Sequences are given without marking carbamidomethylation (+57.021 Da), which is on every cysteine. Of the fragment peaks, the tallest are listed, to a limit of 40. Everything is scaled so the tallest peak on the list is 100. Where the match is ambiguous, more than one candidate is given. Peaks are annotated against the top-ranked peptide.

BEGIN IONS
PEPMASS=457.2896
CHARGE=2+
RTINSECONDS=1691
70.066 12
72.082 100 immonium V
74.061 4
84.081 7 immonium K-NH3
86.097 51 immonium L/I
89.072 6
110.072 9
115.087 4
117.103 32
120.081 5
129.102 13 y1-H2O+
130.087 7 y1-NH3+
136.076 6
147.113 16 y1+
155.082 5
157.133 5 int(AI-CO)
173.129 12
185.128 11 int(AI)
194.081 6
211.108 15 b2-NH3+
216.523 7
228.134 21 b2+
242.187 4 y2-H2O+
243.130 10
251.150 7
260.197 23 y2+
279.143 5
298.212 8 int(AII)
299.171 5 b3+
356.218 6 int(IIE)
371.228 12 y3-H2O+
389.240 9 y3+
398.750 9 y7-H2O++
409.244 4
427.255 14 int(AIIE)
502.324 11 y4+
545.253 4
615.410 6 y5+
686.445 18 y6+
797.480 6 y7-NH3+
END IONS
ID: VQAIIELK
Match probability: 99%
Modifications: none
Formula: C42H76N10O12
Calculated monoisotopic mass: 912.5644 Da
Intensity explained: 73%
Source protein: T complex protein 1 subunit zeta (EmuJ_000140900, A0A077RCZ4)
Residues: 274-281

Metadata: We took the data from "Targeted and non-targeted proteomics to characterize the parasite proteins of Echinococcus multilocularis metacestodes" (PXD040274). Species: Echinococcus multilocularis. Recorded for this sample: material: metacestode vesicle tissue; method: nanoLC C18, Q Exactive, data-dependent label-free. The proteins had been digested by trypsin. The data were collected using HCD fragmentation.